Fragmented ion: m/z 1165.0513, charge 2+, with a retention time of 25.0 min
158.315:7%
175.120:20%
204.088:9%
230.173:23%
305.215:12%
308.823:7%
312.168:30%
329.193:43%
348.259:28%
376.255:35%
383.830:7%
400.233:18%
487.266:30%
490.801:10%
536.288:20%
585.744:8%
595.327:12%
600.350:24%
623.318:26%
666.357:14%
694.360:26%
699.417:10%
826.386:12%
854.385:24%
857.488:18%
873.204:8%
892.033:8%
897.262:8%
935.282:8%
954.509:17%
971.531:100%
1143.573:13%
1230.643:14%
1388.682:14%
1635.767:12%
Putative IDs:
- (tmtpro)-AC(cam)SAC(cam)SGTSGDNSAVISAPGR, 0.99
PTMs: a TMTpro tag on the N-terminus, carbamidomethylation on C2 and carbamidomethylation on C5
Formula: C85[13C]7H154N28[15N]2O36S2
Precursor error: +5.2 ppm
Share of listed intensity explained: 83%
Cleavages seen: 15 of 20
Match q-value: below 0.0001
Order not shown by the fragments: G7-S9, G10-D11, S13-A14, P19-G20
Fragment annotation: y1 (175.120), y3 (329.193), y4 (400.233), y5 (487.266), y6 (600.350), y7 (699.417), y9 (857.488), y10 (971.531), y12 (1143.573), y15 (1388.682), y17 (1635.767), b1 (376.255), b2 (536.288), b3 (623.318), b4 (694.360), b5 (854.385), y3-NH3 (312.168), y10-NH3 (954.509), a1 (348.259), a3 (595.327), a4 (666.357), a5 (826.386), intact tag (305.215)

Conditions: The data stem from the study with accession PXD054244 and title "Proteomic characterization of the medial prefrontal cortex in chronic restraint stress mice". The biological source of the sample is Mus musculus. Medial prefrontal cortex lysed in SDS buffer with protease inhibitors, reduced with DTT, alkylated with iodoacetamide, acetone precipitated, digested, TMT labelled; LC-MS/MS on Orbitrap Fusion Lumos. Sample conditions: material: medial prefrontal cortex. Proteins were cut into peptides with trypsin. Instrument for these spectra: Orbitrap Fusion Lumos.